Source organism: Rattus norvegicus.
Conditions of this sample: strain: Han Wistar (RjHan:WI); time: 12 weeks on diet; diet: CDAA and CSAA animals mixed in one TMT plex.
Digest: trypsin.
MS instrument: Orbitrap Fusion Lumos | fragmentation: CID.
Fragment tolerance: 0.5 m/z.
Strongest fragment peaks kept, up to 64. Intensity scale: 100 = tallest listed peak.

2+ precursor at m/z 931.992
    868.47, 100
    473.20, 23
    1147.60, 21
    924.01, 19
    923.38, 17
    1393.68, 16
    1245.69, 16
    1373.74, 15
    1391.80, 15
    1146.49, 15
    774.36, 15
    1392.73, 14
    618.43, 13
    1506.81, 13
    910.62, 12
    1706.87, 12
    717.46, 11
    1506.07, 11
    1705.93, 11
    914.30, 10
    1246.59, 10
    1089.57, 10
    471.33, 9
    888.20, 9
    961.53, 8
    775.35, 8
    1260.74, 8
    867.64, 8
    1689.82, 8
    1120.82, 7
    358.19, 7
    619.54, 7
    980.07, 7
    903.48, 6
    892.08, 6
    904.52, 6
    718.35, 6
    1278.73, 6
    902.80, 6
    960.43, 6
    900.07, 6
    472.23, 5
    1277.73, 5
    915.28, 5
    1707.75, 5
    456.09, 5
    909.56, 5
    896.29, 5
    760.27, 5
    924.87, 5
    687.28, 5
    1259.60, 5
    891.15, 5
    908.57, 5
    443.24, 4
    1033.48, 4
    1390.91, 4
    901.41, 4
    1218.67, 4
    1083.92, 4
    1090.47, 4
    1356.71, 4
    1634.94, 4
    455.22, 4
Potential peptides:
* [+229.1629]-QLFVNEESTIPNSR [firm]
Molecular formula: C78[13C]4H132N21[15N]O27 | Theoretical neutral mass: 1861.9737 Da | Backbone bonds with an ion: 9 of 13 | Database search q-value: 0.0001 | From protein: Polymeric immunoglobulin receptor (Pigr, P15083) | Precursor neutral mass: 1861.969 Da | Termini: one end was not made by the enzyme | Residues whose order the peaks leave open: N5-E6, P11-R14
What each peak is: 473.20 [y4]; 687.28 [y6]; 774.36 [y7]; 903.48 [y8]; 1146.49 [y10]; 1245.69 [y11]; 1506.07 [y13]; 471.33 [b2]; 618.43 [b3]; 717.46 [b4]; 960.43 [b6]; 1089.57 [b7]; 1277.73 [b9]; 1390.91 [b10]; 455.22 [y4-18]; 456.09 [y4-17]; 1259.60 [b9-18]; 1260.74 [b9-17]; 1373.74 [b10-17]; 619.54 [b3+i]; 718.35 [b4+i]; 775.35 [y7+i]; 1090.47 [b7+i]; 1246.59 [y11+i]